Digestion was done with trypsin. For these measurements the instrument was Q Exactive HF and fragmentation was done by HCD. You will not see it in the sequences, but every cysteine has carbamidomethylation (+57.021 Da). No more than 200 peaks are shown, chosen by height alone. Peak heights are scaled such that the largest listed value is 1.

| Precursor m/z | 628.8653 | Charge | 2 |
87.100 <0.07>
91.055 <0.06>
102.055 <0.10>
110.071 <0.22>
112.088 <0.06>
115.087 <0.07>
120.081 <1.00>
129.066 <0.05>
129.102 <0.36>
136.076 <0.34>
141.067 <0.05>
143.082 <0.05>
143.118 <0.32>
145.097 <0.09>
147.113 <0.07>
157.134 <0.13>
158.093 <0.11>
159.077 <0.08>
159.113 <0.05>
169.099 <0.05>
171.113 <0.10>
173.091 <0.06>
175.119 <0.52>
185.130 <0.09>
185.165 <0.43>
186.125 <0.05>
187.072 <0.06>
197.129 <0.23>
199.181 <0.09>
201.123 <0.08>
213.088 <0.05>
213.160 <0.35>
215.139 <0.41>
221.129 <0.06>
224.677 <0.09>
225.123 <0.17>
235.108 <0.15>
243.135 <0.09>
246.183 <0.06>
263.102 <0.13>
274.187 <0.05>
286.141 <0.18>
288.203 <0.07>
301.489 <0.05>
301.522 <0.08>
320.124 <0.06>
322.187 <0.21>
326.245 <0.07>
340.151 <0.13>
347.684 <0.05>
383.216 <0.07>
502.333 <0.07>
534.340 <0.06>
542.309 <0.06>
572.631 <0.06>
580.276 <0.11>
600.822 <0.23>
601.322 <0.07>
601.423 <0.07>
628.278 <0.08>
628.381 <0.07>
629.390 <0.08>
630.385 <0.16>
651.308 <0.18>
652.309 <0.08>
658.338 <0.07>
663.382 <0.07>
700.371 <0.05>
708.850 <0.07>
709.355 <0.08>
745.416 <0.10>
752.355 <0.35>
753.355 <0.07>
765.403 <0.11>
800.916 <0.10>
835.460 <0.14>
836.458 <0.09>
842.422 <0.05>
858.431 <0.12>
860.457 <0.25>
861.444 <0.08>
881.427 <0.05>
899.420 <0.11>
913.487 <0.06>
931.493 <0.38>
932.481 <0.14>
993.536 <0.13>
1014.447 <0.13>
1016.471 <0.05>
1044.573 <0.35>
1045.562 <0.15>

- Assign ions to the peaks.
  - 175.119: y1
- 185.165: a2
- 931.493: y8
- 213.160: b2
- 1044.573: y9
- 860.457: y7
- 158.093: y1-NH3
- 745.416: y6
- 326.245: b3
- 288.203: y2
- 502.333: y4
- 112.088: imm R-NH3
- 913.487: y8-H2O

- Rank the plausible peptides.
  VLLADDQTLLR (confident, 99%)

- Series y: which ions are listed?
  y1, y2, y4, y6, y7, y8 and y9.

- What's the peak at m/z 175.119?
  The ion y1 accounts for m/z 175.119: the last residue (R), charge 1+.

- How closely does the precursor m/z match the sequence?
  Expected m/z 628.8641; deviation +1.9 ppm.

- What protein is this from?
  Response regulator transcription factor (OGH68_09505, A0ABY6I3Z4), residues 5 to 15.